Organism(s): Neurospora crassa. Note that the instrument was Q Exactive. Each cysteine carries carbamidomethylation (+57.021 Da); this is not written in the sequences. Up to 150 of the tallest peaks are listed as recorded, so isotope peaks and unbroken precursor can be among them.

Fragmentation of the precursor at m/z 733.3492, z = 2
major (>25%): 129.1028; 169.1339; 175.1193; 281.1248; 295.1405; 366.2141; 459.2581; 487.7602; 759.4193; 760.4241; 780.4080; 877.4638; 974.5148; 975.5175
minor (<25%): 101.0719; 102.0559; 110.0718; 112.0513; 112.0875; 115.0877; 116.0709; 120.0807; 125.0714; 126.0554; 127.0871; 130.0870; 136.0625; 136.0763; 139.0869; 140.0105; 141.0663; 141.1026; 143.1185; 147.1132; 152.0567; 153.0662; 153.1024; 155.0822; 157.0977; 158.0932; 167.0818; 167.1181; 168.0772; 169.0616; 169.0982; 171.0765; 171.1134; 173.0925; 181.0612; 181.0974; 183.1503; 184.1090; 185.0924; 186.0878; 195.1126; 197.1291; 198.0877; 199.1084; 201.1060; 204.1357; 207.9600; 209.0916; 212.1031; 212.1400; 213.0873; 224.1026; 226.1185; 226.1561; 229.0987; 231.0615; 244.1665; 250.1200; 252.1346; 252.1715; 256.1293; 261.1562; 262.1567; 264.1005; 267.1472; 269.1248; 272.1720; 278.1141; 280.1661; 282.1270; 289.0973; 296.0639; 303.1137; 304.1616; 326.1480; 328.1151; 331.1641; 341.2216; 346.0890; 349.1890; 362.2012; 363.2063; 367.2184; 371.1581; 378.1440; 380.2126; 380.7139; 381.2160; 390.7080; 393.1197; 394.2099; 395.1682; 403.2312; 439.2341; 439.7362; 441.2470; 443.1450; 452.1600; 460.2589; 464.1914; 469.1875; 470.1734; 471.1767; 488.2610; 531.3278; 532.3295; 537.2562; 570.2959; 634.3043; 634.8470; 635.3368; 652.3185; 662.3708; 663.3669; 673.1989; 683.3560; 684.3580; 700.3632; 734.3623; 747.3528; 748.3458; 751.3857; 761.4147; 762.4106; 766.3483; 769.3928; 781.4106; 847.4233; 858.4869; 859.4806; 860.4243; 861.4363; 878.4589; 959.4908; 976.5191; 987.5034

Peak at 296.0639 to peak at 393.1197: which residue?
Spacing 97.0558 -> proline (P), residue mass 97.0528.

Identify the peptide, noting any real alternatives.
#1 NT[Phospho]PVPPPPMGGPPK	confident, 99%

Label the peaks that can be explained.
y1 +K at 147.1132, y2 +P at 244.1665, y3 +P at 341.2216, y7 at 683.3560, y8 +P at 780.4080, y8++ at 390.7080, y9 +P at 877.4638, y9++ at 439.2341, y10 +P at 974.5148, y10++ at 487.7602, b2 +NT[Phospho] at 296.0639, b3 +P at 393.1197, y1-H2O at 129.1028, y1-NH3 at 130.0870, y2-H2O at 226.1561, b2-H3PO4 at 198.0877, b3-H3PO4 at 295.1405, b4-H3PO4 at 394.2099, GGP internal at 212.1031, GPP internal at 252.1346, T[Phospho]PV internal at 378.1440, PPPMGG internal at 537.2562, y9++ iso1 at 439.7362, y10++ iso1 at 488.2610, y7 iso1 at 684.3580, y8 iso1 at 781.4106, y9 iso1 at 878.4589, y10 iso1 at 975.5175, y10 iso2 at 976.5191

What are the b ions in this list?
b2 and b3.